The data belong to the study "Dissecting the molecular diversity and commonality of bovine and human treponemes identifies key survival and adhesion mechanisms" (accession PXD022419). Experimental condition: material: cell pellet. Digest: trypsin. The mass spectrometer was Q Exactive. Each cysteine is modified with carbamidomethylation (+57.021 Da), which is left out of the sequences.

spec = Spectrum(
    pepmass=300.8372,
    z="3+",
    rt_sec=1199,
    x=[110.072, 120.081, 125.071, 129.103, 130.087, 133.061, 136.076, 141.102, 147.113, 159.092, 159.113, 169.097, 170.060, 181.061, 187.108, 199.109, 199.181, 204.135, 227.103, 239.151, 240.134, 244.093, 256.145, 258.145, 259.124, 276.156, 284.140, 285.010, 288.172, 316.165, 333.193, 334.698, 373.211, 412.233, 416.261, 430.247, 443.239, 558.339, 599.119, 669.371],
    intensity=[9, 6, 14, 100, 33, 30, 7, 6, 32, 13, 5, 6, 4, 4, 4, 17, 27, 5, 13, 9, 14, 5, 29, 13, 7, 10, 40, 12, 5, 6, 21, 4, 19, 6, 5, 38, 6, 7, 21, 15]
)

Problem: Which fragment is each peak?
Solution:
y1: 147.113
y2: 333.193
y3: 430.247
y4: 558.339
y1-H2O: 129.103
y1-NH3: 130.087
y2-NH3: 316.165
y3-H2O: 412.233
y5-NH3: 669.371
a2: 187.108
immonium W: 159.092

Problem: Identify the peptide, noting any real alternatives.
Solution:
- VDQKPWK (very strong)

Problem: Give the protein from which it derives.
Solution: Carbon starvation protein A (FUT82_15170, A0A0B7H067, Treponema phagedenis), residues 354 to 360.

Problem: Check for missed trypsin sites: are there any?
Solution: It has none.

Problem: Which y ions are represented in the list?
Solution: y1, y2, y3 and y4.

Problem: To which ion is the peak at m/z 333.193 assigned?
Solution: The signal at m/z 333.193 is annotated y2: the last 2 residues (WK), charge 1+.